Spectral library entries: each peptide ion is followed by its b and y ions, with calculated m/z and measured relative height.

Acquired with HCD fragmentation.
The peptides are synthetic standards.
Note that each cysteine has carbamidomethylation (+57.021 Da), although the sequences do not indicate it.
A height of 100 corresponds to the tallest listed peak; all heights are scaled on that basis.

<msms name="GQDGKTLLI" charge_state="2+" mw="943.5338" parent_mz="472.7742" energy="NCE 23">
<productMz>132.1019 186.0873 245.1860 301.1143 350.6848 407.2269 444.2635 486.2307 587.2784 587.4127 644.4341 700.3624 759.4611 813.4465</productMz>
<intensity>59 52 24 8 5 13 4 4 3 2 21 56 100 82</intensity>
<annotation>"y1" "b2" "y2" "b3" "b7^2+" "b8^2+" "y8^2+" "b5" "b6" "y5" "y6" "b7" "y7" "b8"</annotation>
</msms>

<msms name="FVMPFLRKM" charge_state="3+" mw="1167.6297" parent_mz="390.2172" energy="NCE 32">
<productMz>150.0583 247.1441 278.1533 347.7071 396.2335 434.2544 461.7537 547.3384 694.4069 791.4597 922.5001</productMz>
<intensity>3 12 3 5 73 7 5 45 80 100 2</intensity>
<annotation>"y1" "b2" "y2" "y5^2+" "y6^2+" "y3" "y7^2+" "y4" "y5" "y6" "y7"</annotation>
</msms>

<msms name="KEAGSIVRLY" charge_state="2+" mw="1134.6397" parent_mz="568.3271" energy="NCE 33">
<productMz>182.0812 258.1448 295.1652 329.1819 386.2034 421.2481 451.2664 473.2354 477.7902 550.3348 586.3195 663.4188 685.3879 750.4509 807.4723 878.5094 1007.5520</productMz>
<intensity>4 10 2 8 1 9 7 1 3 13 3 9 1 9 35 100 64</intensity>
<annotation>"y1" "b2" "y2" "b3" "b4" "b8^2+" "y3" "b5" "b9^2+" "y4" "b6" "y5" "b7" "y6" "y7" "y8" "y9"</annotation>
</msms>

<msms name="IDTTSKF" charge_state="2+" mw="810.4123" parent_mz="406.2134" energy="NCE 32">
<productMz>166.0863 229.1183 294.1812 381.2133 482.2609 583.3086 698.3356</productMz>
<intensity>22 74 100 76 35 71 93</intensity>
<annotation>"y1" "b2" "y2" "y3" "y4" "y5" "y6"</annotation>
</msms>

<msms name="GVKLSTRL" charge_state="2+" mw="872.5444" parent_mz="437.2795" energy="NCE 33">
<productMz>157.0972 285.1921 359.2345 371.7321 389.2507 398.2762 476.2827 586.3559 589.3668 717.4617</productMz>
<intensity>5 2 29 2 5 9 81 2 100 42</intensity>
<annotation>"b2" "b3" "y6^2+" "b7^2+" "y3" "b4" "y4" "b6" "y5" "y6"</annotation>
</msms>

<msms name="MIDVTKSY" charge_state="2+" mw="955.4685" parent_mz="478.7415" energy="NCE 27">
<productMz>182.0812 245.1318 269.1132 299.1658 360.1588 397.2082 413.2213 498.2558 560.2748 597.3243 712.3512 775.4019 825.4352</productMz>
<intensity>31 28 5 1 13 14 1 20 2 15 100 6 23</intensity>
<annotation>"y1" "b2" "y2" "y5^2+" "b3" "y3" "y7^2+" "y4" "b5" "y5" "y6" "b7" "y7"</annotation>
</msms>

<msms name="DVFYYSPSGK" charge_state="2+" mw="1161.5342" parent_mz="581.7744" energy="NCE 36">
<productMz>147.1128 204.1343 215.1026 291.1663 362.1711 388.2191 475.2511 638.3144 801.3777 948.4462</productMz>
<intensity>4 13 38 14 9 100 47 51 30 21</intensity>
<annotation>"y1" "y2" "b2" "y3" "b3" "y4" "y5" "y6" "y7" "y8"</annotation>
</msms>

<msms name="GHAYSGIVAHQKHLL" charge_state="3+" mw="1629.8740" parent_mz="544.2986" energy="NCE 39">
<productMz>132.1019 195.0876 245.1860 266.1248 382.2449 388.2323 423.7509 429.1881 473.2851 497.2487 510.3398 516.2201 561.2780 573.2416 601.8538 638.3984 683.3855 686.3256 775.4573 785.3940 846.4944 856.4312 945.5629 993.4901 1202.7004</productMz>
<intensity>9 100 9 48 13 5 3 4 3 2 6 4 2 21 2 5 13 20 7 4 6 4 6 3 3</intensity>
<annotation>"y1" "b2" "y2" "b3" "y3" "y6^2+" "y7^2+" "b4" "y8^2+" "b10^2+" "y4" "b5" "b11^2+" "b6" "y11^2+" "y5" "y12^2+" "b7" "y6" "b8" "y7" "b9" "y8" "b10" "y11"</annotation>
</msms>

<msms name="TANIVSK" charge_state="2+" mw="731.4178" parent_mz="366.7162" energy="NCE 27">
<productMz>147.1128 173.0921 234.1448 287.1350 333.2133 400.2191 446.2973 560.3402 631.3774</productMz>
<intensity>16 52 53 11 49 4 20 100 51</intensity>
<annotation>"y1" "b2" "y2" "b3" "y3" "b4" "y4" "y5" "y6"</annotation>
</msms>

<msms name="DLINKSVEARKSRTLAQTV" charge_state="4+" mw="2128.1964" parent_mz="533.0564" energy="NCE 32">
<productMz>118.0863 219.1339 229.1183 342.2024 456.2453 533.6373 571.3320 580.3489 584.3402 595.0110 632.3614 634.3691 637.6972 671.3723 672.0638 729.9230 770.4407 773.4390 892.0129 899.4833 956.0422</productMz>
<intensity>79 52 68 12 4 5 5 12 4 32 12 5 100 46 25 2 4 2 2 4 5</intensity>
<annotation>"y1" "y2" "b2" "b3" "b4" "b14^3+" "b15^3+" "y10^2+" "b5" "b16^3+" "y6" "y17^3+" "b17^3+" "b6" "y18^3+" "y13^2+" "b7" "y14^2+" "b16^2+" "b8" "b17^2+"</annotation>
</msms>